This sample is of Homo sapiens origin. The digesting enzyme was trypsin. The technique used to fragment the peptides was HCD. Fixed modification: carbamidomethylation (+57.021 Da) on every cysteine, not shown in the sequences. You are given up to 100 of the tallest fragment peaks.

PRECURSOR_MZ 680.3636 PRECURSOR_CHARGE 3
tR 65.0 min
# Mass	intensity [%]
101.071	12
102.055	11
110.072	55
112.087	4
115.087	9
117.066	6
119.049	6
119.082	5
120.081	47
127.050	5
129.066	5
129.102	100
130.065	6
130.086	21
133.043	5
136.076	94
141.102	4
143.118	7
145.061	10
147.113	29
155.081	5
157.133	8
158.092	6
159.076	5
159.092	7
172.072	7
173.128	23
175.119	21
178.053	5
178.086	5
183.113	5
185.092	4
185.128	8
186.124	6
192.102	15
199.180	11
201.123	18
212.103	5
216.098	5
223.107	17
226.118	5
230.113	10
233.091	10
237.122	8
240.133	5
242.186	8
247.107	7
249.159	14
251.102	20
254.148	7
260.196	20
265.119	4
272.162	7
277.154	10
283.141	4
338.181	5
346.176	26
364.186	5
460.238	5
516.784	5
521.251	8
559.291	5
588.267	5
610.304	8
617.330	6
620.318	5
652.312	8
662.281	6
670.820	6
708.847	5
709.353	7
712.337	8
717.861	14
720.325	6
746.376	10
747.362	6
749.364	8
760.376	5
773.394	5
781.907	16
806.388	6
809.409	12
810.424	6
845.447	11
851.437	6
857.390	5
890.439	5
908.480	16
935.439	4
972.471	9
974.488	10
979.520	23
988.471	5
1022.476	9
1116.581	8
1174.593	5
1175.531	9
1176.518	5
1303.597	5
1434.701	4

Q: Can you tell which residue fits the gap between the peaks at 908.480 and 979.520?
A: That is a gap of 71.040, so it matches alanine (A) (residue mass 71.037).

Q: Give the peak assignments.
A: y1 (147.113) | y2 (260.196) | y6 (809.409) | y7 (908.480) | y8 (979.520) | y9 (1116.581) | y12 (1434.701) | y12^2+ (717.861) | y13^2+ (781.907) | b2 (251.102) | b3 (364.186) | b15^2+ (890.439) | y1-18 (129.102) | y1-17 (130.086) | y2-18 (242.186) | y12-18^2+ (708.847) | y12-17^2+ (709.353) | y13-17^2+ (773.394) | b2-18 (233.091) | b3-18 (346.176) | a2 (223.107) | internal GN (172.072) | internal SL-28 (173.128) | internal SL-18 (183.113) | internal KG (186.124) | internal SL (201.123) | H immonium (110.072) | R-17 immonium (112.087) | F immonium (120.081) | Y immonium (136.076)

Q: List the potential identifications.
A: YSLIKGNFHAVYRDDLK, very strong, 99%

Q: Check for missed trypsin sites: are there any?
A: missed=2; after K5 and R13.